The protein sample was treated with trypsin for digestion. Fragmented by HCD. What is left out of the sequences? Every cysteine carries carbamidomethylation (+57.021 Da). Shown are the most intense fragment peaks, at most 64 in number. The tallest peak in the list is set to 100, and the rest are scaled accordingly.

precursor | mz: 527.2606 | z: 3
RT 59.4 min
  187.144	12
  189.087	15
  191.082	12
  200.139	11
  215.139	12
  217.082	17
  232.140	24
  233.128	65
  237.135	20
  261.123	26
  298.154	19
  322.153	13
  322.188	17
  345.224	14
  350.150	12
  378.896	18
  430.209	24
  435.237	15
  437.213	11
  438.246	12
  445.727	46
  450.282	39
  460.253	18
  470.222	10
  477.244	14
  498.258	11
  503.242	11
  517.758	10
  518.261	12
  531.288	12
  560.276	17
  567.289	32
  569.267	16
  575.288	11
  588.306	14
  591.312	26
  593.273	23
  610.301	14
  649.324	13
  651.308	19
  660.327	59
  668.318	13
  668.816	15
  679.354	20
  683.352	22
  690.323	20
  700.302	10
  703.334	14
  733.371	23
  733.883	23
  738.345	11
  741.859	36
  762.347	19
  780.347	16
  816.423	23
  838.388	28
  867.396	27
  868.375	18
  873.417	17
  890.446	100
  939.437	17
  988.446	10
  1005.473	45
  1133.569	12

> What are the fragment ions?
mz,ion
450.28,y3+ +FRK
679.35,y5+ +ND
890.45,y7+ +PN
445.73,y7++
1005.47,y8+ +D
503.24,y8++
1133.57,y9+ +K
567.29,y9++
660.33,y10++ +W
741.86,y11++ +Y
261.12,b2+ +PY
690.32,b5+ +WKD
873.42,y7-NH3+
437.21,y7-NH3++
988.45,y8-NH3+
233.13,a2+
322.15,internal YW-CO
350.15,internal YW
430.21,internal WKD
593.27,internal YWKD

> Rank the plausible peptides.
PYWKDPNNDFRK (prob. 99%)

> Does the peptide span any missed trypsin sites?
Missed cleavages: 2; C-terminal to K4 and R11.

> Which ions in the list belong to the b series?
b2 and b5.

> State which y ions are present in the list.
y3, y5, y7, y8, y9, y10 and y11.

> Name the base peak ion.
The peak at m/z 890.446 is the ion y7+, which here means the last 7 residues (PNNDFRK), charge 1+.